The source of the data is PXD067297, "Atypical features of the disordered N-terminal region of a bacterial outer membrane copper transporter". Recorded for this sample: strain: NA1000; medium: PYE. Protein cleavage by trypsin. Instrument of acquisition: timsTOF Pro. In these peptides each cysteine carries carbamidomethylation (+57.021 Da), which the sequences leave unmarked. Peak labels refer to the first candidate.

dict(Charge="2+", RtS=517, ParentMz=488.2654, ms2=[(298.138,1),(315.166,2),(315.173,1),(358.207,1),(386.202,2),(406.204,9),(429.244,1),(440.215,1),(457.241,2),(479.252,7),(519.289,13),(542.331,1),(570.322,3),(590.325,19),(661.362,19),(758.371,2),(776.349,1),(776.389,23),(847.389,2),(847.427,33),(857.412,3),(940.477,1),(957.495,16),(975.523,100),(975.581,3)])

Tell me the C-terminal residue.
Arginine, R.

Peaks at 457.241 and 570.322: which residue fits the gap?
It works out to 113.081, which fits leucine or isoleucine (L/I) (residue mass 113.084).

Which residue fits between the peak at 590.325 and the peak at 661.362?
The step is 71.037; alanine (A) has residue mass 71.037 and matches it.

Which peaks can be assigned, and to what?
* 298.14 = b3-NH3
* 315.17 = b3
* 358.21 = a4
* 386.20 = b4
* 406.20 = y4
* 429.24 = a5
* 440.22 = b5-NH3
* 457.24 = b5
* 519.29 = y5
* 542.33 = a6
* 570.32 = b6
* 590.33 = y6
* 661.36 = y7
* 758.37 = y8-H2O
* 776.39 = y8
* 847.43 = y9
* 975.52 = p

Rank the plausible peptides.
KADAALSSGR
Est. probability: 99%

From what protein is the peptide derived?
Small ribosomal subunit protein uS19 (rpsS, B8H4D8), residues 18 to 27.